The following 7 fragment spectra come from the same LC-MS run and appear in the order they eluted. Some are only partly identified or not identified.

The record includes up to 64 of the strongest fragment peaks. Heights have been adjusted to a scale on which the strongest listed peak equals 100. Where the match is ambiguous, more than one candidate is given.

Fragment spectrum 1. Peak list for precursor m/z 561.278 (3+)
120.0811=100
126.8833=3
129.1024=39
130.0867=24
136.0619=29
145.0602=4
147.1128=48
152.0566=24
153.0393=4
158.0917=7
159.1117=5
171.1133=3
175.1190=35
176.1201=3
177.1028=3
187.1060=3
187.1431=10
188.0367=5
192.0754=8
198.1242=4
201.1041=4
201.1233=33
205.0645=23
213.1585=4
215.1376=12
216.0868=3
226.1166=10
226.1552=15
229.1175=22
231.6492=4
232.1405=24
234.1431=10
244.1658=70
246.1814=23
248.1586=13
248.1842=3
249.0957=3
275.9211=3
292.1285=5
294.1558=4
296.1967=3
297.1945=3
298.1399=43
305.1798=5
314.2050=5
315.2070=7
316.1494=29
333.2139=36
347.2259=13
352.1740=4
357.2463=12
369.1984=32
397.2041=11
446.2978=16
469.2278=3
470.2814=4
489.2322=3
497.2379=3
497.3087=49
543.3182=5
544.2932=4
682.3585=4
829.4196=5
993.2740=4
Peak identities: nothing assigned
Call: unknown

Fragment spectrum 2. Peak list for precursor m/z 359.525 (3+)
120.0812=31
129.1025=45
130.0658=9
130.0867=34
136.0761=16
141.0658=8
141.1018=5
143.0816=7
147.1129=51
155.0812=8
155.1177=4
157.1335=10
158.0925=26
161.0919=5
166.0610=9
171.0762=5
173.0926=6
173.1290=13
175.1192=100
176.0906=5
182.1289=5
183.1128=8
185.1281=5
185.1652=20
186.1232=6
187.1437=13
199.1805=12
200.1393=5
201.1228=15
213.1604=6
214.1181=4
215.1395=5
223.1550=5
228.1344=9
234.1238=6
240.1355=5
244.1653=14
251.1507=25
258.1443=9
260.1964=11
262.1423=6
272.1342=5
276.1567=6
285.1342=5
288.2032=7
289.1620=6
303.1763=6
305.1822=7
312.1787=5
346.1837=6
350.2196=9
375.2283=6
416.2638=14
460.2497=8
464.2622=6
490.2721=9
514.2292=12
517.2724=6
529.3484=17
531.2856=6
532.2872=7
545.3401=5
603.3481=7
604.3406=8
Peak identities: nothing assigned
Call: no peptide assigned

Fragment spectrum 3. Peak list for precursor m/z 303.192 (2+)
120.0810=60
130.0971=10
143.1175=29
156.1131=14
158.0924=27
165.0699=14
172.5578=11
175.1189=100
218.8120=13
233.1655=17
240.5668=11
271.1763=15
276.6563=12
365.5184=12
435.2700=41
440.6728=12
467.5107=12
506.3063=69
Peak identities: nothing assigned
Call: unknown

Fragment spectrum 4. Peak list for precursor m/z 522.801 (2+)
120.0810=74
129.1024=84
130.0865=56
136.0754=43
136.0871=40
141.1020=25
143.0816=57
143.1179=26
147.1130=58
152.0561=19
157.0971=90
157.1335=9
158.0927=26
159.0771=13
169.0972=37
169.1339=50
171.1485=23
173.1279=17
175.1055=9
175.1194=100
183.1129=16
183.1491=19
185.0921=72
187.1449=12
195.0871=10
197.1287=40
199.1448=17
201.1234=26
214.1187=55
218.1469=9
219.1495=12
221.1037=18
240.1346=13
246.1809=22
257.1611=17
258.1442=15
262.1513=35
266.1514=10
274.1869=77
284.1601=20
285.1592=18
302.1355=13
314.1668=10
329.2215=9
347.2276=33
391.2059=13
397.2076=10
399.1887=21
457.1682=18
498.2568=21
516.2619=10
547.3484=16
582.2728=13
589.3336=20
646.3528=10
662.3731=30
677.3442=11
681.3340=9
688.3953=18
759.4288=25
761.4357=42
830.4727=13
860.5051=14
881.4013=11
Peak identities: nothing assigned
Call: not identified

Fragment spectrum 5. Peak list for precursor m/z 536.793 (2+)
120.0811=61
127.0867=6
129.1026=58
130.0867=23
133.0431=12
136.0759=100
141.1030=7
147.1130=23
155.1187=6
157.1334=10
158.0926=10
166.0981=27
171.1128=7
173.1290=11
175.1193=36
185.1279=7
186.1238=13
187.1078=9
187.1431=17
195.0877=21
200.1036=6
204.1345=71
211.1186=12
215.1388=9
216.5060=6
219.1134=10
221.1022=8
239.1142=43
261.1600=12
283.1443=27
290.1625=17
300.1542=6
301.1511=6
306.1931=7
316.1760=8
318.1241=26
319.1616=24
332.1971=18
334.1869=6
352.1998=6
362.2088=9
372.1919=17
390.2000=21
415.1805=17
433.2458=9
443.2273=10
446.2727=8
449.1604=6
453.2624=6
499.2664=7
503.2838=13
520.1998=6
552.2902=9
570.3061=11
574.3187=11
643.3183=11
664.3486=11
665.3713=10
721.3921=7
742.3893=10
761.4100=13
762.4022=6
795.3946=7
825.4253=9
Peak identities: nothing assigned
Call: none found

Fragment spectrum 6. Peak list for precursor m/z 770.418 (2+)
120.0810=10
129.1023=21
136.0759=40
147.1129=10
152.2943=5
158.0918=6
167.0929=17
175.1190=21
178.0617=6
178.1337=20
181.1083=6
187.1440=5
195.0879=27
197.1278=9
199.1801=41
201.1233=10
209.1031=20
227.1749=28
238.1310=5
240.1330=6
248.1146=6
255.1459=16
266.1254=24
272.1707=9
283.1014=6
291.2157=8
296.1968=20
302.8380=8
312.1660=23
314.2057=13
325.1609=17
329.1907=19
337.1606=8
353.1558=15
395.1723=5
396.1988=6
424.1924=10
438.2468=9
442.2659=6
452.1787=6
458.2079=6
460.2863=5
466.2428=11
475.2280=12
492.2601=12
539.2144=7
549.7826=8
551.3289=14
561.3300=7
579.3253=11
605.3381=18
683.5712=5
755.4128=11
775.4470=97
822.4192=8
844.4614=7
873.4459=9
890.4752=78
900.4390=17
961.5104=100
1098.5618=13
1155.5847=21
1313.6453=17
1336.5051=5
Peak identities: nothing assigned
Call: no reliable match

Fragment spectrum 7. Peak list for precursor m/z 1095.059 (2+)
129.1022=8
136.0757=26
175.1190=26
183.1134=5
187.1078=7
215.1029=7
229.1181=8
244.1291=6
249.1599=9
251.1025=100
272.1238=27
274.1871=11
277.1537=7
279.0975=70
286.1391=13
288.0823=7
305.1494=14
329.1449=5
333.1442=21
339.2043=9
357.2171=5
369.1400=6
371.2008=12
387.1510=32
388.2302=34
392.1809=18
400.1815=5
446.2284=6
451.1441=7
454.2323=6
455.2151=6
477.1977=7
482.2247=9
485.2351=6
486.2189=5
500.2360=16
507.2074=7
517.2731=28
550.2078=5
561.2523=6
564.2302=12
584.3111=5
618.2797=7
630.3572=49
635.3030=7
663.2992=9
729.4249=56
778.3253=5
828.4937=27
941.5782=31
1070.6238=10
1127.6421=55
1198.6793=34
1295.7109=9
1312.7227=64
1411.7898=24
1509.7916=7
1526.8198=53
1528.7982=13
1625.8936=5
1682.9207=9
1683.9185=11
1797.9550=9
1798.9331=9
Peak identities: nothing assigned
Call: no confident match

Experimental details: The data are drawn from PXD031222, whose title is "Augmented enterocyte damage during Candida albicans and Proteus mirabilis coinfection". Species in the dataset: Candida albicans and Proteus mirabilis HI4320. Recorded for this sample: strain: HI4320; medium: KBM cell culture medium; treatment: none (unconditioned medium); time: 5 h. The protease here was trypsin. Acquisition instrument: Q Exactive HF.